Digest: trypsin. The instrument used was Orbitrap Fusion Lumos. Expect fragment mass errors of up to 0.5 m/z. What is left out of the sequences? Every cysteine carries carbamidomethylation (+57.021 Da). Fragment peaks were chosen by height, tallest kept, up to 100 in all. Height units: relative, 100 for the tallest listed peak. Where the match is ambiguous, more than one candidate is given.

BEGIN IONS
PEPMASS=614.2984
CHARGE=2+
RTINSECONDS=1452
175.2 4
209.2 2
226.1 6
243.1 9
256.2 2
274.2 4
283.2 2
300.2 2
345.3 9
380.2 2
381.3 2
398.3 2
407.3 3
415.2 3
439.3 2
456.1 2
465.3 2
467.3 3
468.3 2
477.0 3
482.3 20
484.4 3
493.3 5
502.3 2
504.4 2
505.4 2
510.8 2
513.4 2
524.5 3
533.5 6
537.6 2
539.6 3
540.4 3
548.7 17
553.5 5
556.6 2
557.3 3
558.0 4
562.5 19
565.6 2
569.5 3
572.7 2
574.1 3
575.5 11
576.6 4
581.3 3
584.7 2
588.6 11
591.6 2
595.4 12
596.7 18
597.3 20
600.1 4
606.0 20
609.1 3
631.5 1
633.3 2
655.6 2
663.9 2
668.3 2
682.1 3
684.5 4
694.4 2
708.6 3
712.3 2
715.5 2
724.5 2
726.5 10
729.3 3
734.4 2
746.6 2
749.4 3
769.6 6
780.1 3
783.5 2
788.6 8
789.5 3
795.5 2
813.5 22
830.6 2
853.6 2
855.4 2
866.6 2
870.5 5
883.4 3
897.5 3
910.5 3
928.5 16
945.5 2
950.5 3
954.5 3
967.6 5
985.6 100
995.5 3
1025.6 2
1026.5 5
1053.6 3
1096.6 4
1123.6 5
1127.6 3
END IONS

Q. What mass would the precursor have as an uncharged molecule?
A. Take the m/z, subtract 1.00728, multiply what remains by 2, and you get 1226.582 Da.

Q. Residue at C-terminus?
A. R, that is, arginine.

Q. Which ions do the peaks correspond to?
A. 175.2 (y1) | 226.1 (b2-NH3) | 243.1 (b2) | 274.2 (y2) | 283.2 (b3-NH3) | 345.3 (y3) | 407.3 (y7^2) | 415.2 (b4) | 482.3 (y4) | 493.3 (y9^2) | 502.3 (b5) | 557.3 (y10^2) | 595.4 (y5) | 633.3 (b6) | 726.5 (y6) | 729.3 (b7-NH3) | 813.5 (y7) | 883.4 (b8) | 910.5 (y8-H2O) | 928.5 (y8) | 954.5 (b9) | 967.6 (y9-H2O) | 985.6 (y9) | 1053.6 (b10) | 1096.6 (y10-NH3)

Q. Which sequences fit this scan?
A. NQGDSMIHAVR
How sure: 99%

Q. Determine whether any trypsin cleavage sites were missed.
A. None.